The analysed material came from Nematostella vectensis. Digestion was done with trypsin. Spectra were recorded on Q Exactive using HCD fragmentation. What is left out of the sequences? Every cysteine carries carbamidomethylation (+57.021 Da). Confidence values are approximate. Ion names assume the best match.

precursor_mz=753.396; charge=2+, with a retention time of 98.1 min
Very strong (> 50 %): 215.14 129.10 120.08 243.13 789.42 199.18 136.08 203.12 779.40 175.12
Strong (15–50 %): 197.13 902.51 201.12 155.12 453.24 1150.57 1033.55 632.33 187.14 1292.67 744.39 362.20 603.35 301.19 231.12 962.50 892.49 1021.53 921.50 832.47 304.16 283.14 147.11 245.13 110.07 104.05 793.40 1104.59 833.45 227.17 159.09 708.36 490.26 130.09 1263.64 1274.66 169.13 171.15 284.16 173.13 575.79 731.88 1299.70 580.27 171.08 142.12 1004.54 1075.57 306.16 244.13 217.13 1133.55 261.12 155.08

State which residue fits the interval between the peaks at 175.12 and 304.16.
With a residue mass of 129.04, glutamate (E) matches the gap of 129.04.

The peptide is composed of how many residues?
12 residues.

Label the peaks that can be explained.
175.12 y1 +R
304.16 y2 +E
580.27 y4 +FE
708.36 y5 +K
779.40 y6 +A
892.49 y7 +I
1021.53 y8 +E
1150.57 y9 +E
575.79 y9++
1263.64 y10 +I
632.33 y10++
243.13 b2 +EL
1133.55 y9-NH3
215.14 a2
744.39 precursor-H2O++
120.08 F immonium

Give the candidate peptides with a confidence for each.
ELIEEIAKFEER (confidence 0.99)
Probable co-eluting peptide: LTSTAMLWLQTNK [z=2] - y1 147.11, y3 362.20, y4 490.26, y5 603.35, y6 789.42, y7 902.51, y8 1033.55, y9 1104.59, y11 1292.67